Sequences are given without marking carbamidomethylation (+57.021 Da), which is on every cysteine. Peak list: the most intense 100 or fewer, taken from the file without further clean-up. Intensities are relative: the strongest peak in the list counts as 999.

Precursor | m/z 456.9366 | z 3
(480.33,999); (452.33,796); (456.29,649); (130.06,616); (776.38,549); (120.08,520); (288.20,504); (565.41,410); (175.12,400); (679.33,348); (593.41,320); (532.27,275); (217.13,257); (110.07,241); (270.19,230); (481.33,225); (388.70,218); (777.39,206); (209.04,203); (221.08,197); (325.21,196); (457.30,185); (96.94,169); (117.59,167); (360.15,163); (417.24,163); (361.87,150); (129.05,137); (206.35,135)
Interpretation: RLPILPFDELR [near certain, 99%]
Formula: C64H105N17O16
Calculated monoisotopic mass: 1367.7925 Da
Precursor error: -3.3 ppm
Bond coverage: 8 of 10
Protein: Rhodanese domain-containing protein (NITMOv2_1005, A0A0K2GA36)
Location: 142-152
Protein's organism: Nitrospira moscoviensis
Precursor neutral mass: 1367.788 Da
Residues whose order the peaks leave open: R1-L2, P3-I4
Matched peaks: Imm-F (120.08), y1 (175.12), b2 (270.19), y2 (288.20), internal PFD (360.15), y6²⁺ (388.70), y3 (417.24), a4 (452.33), b4 (480.33), b4 iso1 (481.33), y4 (532.27), a5 (565.41), b5 (593.41), y5 (679.33), y6 (776.38), y6 iso1 (777.39)

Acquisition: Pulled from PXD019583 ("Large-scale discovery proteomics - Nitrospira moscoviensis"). The sample was sourced from Nitrospira moscoviensis. Sample conditions: run type: fraction series; strain: M-1; genome: NZ_CP011801.1; material: cells; medium: NOB mineral salts medium with nitrite; setting: membrane bioreactor, steady state; extract: soluble protein fraction, high pH reversed-phase fractionated; fraction: high pH fraction 7. Cleavage enzyme: trypsin. The measurements were made on Q Exactive.